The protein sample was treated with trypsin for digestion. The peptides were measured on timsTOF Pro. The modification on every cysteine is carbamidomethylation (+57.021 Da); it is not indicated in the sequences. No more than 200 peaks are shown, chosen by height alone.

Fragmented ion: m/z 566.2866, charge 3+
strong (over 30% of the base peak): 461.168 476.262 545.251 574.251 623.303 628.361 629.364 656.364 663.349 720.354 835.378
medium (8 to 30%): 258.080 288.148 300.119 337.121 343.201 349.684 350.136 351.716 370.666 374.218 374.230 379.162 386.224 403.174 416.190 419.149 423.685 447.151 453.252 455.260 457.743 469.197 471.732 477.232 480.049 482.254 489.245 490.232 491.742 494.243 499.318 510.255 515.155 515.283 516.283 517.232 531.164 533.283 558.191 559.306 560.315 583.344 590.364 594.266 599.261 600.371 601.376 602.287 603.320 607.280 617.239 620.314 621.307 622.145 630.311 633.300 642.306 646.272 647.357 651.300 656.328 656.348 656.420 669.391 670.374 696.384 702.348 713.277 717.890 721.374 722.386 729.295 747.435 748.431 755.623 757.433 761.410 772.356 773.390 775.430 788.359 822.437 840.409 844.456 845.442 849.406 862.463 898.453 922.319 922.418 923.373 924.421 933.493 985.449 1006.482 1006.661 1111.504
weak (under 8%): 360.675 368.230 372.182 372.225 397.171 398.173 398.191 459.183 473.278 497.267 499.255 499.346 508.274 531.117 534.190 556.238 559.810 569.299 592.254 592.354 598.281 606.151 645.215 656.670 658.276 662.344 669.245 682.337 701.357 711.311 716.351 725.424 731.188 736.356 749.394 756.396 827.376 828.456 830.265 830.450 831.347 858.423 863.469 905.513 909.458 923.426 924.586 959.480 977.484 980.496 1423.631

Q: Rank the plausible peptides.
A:
1. KKEELFSDPM[+15.9949]SEIK (0.99)

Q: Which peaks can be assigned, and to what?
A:
internal-SDP	300.119
y(6)++	360.675
b(3)-H2O	368.230
internal-SDPM[+15.9949]	447.151
internal-PM[+15.9949]SE	461.168
y(4)	476.262
internal-ELFS	477.232
b(8)++	489.245
b(4)-H2O	497.267
b(4)	515.283
y(5)-CH4SO	559.306
internal-PM[+15.9949]SEI	574.251
a(5)	600.371
b(10)-H2O++	602.287
y(5)	623.303
b(5)	628.361
b(5) M+1	629.364
y(6)-H2O	702.348
y(6)	720.354
a(6)	747.435
b(6)	775.430
y(7)	835.378
b(7)-H2O	844.456
b(7)-NH3	845.442
b(7)	862.463
b(7) M+1	863.469
y(8)	922.418
y(8) M+1	923.426
b(8)-H2O	959.480
b(8)	977.484
y(12)-NH3	1423.631

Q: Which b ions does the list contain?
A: b4, b5, b6, b7 and b8.